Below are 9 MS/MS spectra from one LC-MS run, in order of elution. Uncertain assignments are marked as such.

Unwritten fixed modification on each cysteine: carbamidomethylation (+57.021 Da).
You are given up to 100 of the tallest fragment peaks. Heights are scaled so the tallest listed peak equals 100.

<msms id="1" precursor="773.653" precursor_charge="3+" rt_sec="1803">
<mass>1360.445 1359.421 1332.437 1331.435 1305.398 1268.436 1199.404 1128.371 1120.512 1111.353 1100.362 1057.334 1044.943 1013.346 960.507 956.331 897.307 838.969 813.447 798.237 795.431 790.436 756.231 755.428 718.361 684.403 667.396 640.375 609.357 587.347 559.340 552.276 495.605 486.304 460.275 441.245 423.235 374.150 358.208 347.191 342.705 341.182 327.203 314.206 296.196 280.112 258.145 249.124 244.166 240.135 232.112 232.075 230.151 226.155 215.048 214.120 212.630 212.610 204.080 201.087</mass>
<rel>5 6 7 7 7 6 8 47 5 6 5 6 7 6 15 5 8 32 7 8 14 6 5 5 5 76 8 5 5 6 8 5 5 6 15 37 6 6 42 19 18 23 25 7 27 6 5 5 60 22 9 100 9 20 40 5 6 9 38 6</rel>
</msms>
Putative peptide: ACVNCEAEGDACFEPTKNPK plus a sodium ion in place of a proton (+21.982 Da), site not determined [0.90]
Identified fragments: 201.087: int(AE); 204.080: a2; 214.120: int(VN); 226.155: y2-H2O; 230.151: int(TK); 232.075: b2; 244.166: y2; 327.203: int(PTK); 341.182: y3-NH3; 342.705: y6^2+; 358.208: y3; 374.150: int(CVN); 441.245: int(PTKN); 486.304: y4; 587.347: y5; 684.403: y6; 756.231: b6; 795.431: y7-H2O; 813.447: y7; 956.331: b8; 960.507: y8; 1013.346: b9; 1111.353: b10-NH3; 1128.371: b10; 1199.404: b11; 1331.435: a12; 1332.437: a12 13C; 1359.421: b12

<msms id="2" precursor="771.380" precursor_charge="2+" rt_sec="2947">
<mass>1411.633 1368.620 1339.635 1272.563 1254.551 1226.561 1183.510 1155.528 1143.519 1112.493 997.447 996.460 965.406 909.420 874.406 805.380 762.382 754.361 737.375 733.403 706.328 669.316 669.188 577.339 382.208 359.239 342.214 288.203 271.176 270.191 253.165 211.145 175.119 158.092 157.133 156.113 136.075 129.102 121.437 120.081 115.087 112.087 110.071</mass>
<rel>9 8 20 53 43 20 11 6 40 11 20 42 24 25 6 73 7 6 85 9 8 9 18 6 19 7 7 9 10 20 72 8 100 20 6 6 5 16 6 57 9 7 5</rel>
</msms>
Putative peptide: unknown

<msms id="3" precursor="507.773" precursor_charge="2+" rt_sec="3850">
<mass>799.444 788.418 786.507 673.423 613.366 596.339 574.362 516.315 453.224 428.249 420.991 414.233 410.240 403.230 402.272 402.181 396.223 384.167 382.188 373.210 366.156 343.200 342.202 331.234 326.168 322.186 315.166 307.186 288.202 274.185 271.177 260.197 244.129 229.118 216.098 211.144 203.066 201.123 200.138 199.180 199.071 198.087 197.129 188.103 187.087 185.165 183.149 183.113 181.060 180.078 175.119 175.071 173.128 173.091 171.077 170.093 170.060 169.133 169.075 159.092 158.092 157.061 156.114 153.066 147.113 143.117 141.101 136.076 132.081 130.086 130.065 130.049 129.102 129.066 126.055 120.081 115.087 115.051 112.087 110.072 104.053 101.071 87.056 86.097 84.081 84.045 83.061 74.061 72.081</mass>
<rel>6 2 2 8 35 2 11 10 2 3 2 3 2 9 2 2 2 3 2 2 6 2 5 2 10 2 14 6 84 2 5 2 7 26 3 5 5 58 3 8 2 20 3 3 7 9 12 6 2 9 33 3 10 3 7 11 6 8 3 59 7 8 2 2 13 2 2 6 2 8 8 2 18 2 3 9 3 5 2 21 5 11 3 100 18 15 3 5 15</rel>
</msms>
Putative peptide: none found

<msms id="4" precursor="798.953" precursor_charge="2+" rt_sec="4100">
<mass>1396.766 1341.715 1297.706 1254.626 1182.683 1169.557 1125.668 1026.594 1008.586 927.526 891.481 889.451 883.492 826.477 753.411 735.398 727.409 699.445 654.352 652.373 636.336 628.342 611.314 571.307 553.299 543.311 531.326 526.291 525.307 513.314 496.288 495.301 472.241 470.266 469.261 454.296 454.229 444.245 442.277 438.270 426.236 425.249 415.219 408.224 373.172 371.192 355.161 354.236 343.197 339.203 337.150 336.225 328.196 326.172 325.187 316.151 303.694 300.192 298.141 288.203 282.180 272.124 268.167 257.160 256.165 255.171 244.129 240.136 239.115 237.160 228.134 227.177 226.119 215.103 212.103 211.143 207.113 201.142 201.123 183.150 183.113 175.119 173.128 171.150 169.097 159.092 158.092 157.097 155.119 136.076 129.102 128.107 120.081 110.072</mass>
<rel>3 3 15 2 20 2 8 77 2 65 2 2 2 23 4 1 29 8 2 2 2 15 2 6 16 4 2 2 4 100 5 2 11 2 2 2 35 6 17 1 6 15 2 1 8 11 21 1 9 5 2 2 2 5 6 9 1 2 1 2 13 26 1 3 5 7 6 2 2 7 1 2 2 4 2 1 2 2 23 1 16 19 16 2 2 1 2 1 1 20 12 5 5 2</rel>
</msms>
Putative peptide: VTVDGVVTVVD[Methyl]GPAVR [0.45]
Identified fragments: 129.102: int(GV-CO); 157.097: int(GV); 158.092: y1-NH3; 169.097: int(PA); 173.128: a2; 175.119: y1; 183.113: b2-H2O; 201.123: b2; 215.103: int(VD); 226.119: int(GPA); 256.165: int(GVV); 257.160: y2-NH3; 268.167: int(PAV); 272.124: int(VDG); 282.180: b3-H2O; 298.141: int(TVD-H2O); 300.192: b3; 316.151: int(TVD); 325.187: int(GPAV); 328.196: y3-NH3; 355.161: int(D[Methyl]GPA); 371.192: int(VDGV); 373.172: int(TVDG); 415.219: b4; 425.249: y4-NH3; 442.277: y4; 444.245: a5; 454.229: b5-H2O; 472.241: b5; 543.311: a6; 553.299: b6-H2O; 571.307: b6; 611.314: y6-NH3; 628.342: y6; 727.409: y7; 753.411: b8-H2O; 826.477: y8; 927.526: y9; 1008.586: y10-H2O; 1026.594: y10; 1125.668: y11; 1182.683: y12; 1297.706: y13

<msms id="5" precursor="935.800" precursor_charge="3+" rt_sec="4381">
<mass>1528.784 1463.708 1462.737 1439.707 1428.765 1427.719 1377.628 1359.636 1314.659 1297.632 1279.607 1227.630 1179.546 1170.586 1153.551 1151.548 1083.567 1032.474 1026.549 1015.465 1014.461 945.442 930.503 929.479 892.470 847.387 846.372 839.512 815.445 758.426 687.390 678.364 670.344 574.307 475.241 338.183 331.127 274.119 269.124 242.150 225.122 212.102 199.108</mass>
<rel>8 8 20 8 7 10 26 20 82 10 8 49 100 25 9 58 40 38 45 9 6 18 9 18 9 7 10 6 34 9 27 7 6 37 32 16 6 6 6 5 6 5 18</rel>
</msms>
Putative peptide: DTNMLRDVSFPTISGSGPNGAIVHYR as its M+1 isotope [0.99]
Modified residues: none
Identified fragments: 199.108: int(PT); 212.102: int(PN); 242.150: int(GAI); 269.124: int(GPN); 331.127: b3; 338.183: y2; 475.241: y3; 574.307: y4; 687.390: y5; 758.426: y6; 815.445: y7; 846.372: b7; 929.479: y8; 945.442: b8; 1014.461: b9-H2O; 1015.465: b9-NH3; 1026.549: y9; 1032.474: b9; 1083.567: y10; 1151.548: a10; 1170.586: y11; 1179.546: b10; 1227.630: y12; 1297.632: y13-NH3; 1314.659: y13; 1359.636: b12-H2O; 1377.628: b12; 1427.719: y14; 1528.784: y15

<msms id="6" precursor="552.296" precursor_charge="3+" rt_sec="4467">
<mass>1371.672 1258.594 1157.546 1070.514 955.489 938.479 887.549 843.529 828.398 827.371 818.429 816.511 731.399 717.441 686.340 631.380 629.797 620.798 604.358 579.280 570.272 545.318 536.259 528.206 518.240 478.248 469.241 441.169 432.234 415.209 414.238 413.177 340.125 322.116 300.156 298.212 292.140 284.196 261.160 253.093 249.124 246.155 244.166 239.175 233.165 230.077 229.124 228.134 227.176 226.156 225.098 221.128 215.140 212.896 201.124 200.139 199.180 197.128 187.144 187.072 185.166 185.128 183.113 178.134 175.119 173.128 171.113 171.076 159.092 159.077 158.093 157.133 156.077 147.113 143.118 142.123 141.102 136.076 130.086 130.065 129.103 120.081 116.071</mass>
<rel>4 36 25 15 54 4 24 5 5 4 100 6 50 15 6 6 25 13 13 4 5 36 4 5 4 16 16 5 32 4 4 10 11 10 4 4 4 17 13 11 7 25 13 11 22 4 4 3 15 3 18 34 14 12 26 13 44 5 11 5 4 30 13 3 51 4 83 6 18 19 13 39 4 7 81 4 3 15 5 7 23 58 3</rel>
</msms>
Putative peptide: VALLTSDHAW[Oxidation]LWAR [0.20]; alternatively VALLTSDH[Oxidation]AWLWAR [0.10]
Identified fragments under the best match: 143.118: a2; 157.133: int(AL-CO); 158.093: y1-NH3; 159.092: Imm-W; 171.113: b2; 175.119: y1; 185.128: int(AL); 187.144: int(LT-CO); 197.128: int(LT-H2O); 199.180: int(LL-CO); 215.140: int(LT); 225.098: int(DH-CO); 227.176: int(LL); 246.155: y2; 253.093: int(DH); 284.196: b3; 298.212: int(ALL); 322.116: int(SDH-H2O); 340.125: int(SDH); 415.209: y3-NH3; 432.234: y3; 441.169: int(TSDH); 478.248: y7^2+; 545.318: y4; 570.272: y9-H2O^2+; 579.280: y9^2+; 620.798: y10-H2O^2+; 629.797: y10^2+; 686.340: y11^2+; 818.429: y6; 955.489: y7; 1070.514: y8; 1157.546: y9; 1258.594: y10; 1371.672: y11

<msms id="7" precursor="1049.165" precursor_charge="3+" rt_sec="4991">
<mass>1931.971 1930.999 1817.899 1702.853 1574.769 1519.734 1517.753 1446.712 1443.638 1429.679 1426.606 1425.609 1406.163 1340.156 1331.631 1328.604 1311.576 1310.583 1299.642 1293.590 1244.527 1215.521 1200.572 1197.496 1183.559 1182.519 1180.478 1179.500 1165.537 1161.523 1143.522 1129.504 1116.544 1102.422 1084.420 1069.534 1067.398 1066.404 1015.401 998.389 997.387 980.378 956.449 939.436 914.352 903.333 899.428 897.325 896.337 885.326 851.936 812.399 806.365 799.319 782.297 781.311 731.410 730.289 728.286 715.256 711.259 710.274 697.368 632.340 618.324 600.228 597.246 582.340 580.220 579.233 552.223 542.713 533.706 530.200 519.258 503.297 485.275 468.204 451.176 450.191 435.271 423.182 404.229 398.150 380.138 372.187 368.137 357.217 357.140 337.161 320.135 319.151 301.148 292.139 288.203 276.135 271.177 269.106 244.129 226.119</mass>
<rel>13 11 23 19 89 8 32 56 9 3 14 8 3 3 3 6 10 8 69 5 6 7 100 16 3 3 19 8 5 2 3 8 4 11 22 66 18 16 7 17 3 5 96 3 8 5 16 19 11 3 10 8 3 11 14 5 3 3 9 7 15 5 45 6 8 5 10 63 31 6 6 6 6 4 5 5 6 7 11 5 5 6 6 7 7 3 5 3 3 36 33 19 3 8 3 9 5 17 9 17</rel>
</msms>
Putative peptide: no reliable match

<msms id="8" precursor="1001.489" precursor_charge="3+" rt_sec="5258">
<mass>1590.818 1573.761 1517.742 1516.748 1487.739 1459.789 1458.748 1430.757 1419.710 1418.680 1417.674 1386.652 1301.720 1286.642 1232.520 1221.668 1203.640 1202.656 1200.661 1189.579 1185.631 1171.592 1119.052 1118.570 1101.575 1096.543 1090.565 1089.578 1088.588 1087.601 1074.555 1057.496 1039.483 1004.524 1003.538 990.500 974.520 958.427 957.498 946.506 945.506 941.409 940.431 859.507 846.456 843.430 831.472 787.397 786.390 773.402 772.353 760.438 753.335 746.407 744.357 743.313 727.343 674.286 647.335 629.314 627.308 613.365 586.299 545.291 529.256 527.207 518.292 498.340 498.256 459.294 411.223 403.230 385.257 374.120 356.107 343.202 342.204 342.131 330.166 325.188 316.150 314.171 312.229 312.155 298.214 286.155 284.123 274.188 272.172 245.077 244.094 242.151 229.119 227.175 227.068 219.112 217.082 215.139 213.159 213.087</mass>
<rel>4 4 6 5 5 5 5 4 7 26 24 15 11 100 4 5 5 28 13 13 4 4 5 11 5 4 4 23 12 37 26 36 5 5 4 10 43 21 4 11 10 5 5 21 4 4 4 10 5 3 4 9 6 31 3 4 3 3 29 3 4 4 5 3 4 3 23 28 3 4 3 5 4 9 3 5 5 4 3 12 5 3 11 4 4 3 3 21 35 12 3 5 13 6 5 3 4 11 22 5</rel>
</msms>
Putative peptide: WVSQGEGDVVITDVVMPDENAFDLIPR as its M+1 isotope [0.99]
Modified residues: none
Identified fragments: 244.094: int(GEG); 272.172: y2; 286.155: b2; 312.155: int(ITD-H2O); 312.229: int(VVI); 314.171: int(DVV); 316.150: int(TDV); 330.166: int(ITD); 342.131: int(PDE); 342.204: int(DLI); 385.257: y3; 498.340: y4; 527.207: int(PDENA); 613.365: y5; 760.438: y6; 831.472: y7; 941.409: b9-NH3; 945.506: y8; 946.506: y8 13C; 958.427: b9; 1039.483: b10-H2O; 1057.496: b10; 1074.555: y9; 1189.579: y10; 1286.642: y11; 1386.652: b13; 1417.674: y12; 1418.680: y12 13C; 1516.748: y13; 1517.742: y13 13C

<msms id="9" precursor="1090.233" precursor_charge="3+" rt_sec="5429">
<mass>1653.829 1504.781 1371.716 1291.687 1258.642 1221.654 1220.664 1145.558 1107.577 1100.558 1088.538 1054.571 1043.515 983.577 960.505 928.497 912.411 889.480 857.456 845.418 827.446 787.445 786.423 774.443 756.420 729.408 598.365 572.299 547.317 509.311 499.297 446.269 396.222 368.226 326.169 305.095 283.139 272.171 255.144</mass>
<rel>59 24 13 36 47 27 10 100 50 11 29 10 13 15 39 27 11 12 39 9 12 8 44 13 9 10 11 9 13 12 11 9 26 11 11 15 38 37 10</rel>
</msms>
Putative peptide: SKGEVAALAETINDM[Oxidation]TDTLALFADQVTTVAR as its M+1 isotope [0.80]; alternatively SKGEVAALAETIN[Deamidated]DM[Oxidation]TDTLALFADQVTTVAR [0.05]
Identified fragments under the best match: 255.144: b3-H2O; 446.269: y4; 547.317: y5; 572.299: b6; 756.420: b8; 774.443: y7; 827.446: b9; 889.480: y8; 960.505: y9; 1107.577: y10; 1145.558: b22-H2O^2+; 1220.664: y11; 1291.687: y12

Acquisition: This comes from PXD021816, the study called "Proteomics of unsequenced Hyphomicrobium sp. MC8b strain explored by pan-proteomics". Source species: Hyphomicrobium sp. MC8b. The sample: strain: MC8b; material: cells; medium: mineral minimal medium; time: exponential phase; genome: PRJEB40967. The proteins underwent trypsin digestion. The instrument was Q Exactive HF.